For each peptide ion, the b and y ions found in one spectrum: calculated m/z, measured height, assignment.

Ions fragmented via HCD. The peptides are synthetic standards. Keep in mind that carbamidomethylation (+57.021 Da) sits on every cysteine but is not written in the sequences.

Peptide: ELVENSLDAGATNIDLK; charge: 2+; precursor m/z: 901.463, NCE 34
147.113	34	y1+
243.134	83	b2+
260.197	31	y2+
342.202	19	b3+
375.224	22	y3+
471.245	8	b4+
488.308	15	y4+
602.351	15	y5+
703.398	20	y6+
774.436	8	y7+
831.457	43	y8+
902.494	100	y9+
1017.521	48	y10+
1130.605	22	y11+
1217.637	16	y12+
1331.680	16	y13+
1460.723	14	y14+
1559.791	9	y15+

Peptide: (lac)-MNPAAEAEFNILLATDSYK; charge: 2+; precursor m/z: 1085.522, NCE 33
147.113	18	y1+
310.176	14	y2+
397.208	31	y3+
512.235	36	y4+
569.311	11	y10++
613.283	68	y5+
684.320	100	y6+
797.404	81	y7+
910.488	62	y8+
1023.572	26	y9+
1137.615	44	y10+
1284.683	52	y11+
1413.726	49	y12+
1484.763	66	y13+
1613.806	34	y14+
1684.843	21	y15+
1852.933	8	y17+

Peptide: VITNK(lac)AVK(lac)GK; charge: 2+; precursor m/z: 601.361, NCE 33
147.113	8	y1+
204.134	25	y2+
213.160	33	b2+
314.207	6	b3+
387.740	3	y6++
404.250	61	y3+
428.250	2	b4+
444.761	5	y7++
495.285	8	y8++
503.319	29	y4+
551.827	1	y9++
574.356	50	y5+
628.366	5	b5+
699.404	2	b6+
774.472	32	y6+
888.515	28	y7+
989.563	100	y8+
1102.647	6	y9+

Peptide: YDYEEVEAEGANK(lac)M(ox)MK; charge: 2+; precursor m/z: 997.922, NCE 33
147.113	33	y1+
279.098	100	b2+
442.161	50	b3+
571.203	56	b4+
625.305	29	y4+
700.246	34	b5+
867.406	98	y7+
996.449	52	y8+
1067.486	42	y9+
1196.529	63	y10+

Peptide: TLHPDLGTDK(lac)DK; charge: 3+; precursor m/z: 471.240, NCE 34
147.113	21	y1+
215.139	9	b2+
231.632	1	y3++
262.140	44	y2+
282.642	20	b5++
289.145	1	y4++
339.184	1	b6++
339.669	7	y5++
352.198	100	b3+
367.695	2	b7++
462.256	74	y3+
530.761	2	y9++
564.278	77	b5+
577.283	92	y4+
677.362	11	b6+
678.330	38	y5+
734.383	19	b7+
735.352	43	y6+
848.436	6	y7+
950.458	2	b9+
963.463	4	y8+
1060.516	11	y9+